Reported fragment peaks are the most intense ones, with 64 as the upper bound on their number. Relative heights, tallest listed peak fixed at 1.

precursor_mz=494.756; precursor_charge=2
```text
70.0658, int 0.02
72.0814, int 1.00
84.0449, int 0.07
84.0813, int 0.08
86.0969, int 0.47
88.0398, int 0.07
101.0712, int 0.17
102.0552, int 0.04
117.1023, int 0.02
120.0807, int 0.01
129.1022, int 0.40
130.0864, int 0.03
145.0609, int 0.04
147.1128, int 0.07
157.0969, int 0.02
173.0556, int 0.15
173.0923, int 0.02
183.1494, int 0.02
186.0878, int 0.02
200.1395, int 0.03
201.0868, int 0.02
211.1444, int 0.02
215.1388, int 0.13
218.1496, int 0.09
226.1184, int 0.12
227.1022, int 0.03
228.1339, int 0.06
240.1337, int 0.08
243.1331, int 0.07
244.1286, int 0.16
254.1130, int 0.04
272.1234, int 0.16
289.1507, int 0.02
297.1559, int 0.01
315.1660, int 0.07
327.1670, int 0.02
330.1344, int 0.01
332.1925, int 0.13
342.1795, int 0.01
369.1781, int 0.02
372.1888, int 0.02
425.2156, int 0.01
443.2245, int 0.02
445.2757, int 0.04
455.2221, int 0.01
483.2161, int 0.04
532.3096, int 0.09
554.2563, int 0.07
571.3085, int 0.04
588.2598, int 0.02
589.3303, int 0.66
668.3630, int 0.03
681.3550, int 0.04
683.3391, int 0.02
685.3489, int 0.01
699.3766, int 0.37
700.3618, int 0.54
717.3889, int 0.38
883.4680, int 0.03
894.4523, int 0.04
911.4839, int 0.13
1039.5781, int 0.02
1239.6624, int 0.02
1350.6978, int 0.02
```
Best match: DGVQGSLNAK
Posterior probability: 0.99
Elemental formula: C40H69N13O16
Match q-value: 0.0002
Measured neutral mass: 987.497 Da
Stretches of unproven order: D1-G2
Fragment annotation:
y1: 147.11
y2: 218.15
y3: 332.19
y4: 445.28
y5: 532.31
y6: 589.33
y7: 717.39
b2: 173.06
b3: 272.12
y1-H2O: 129.10
y1-NH3: 130.09
y2-H2O: 200.14
y3-NH3: 315.17
y7-H2O: 699.38
y7-NH3: 700.36
b3-H2O: 254.11
a1: 88.04
a2: 145.06
a3: 244.13
int. GV: 157.10
int. QG: 186.09
int. VQ: 228.13
int. GVQG: 342.18
int. VQGS: 372.19
imm. V: 72.08
imm. Q-NH3: 84.04
imm. K-NH3: 84.08
imm. L/I: 86.10
imm. Q: 101.07

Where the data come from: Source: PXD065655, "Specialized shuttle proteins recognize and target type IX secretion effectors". Taxon: Flavobacterium johnsoniae. Conditions of this sample: strain: CJ1827 (streptomycin-resistant derivative of ATCC 17061); material: cell lysate; medium: Casitone Yeast Extract (CYE); extract: anti-GFP co-immunoprecipitation after DSSO cross-linking. Peptides were generated by digestion with trypsin. Measured on Q Exactive Plus. Processing: isotope clusters collapsed and converted to charge 1; other peaks left as measured.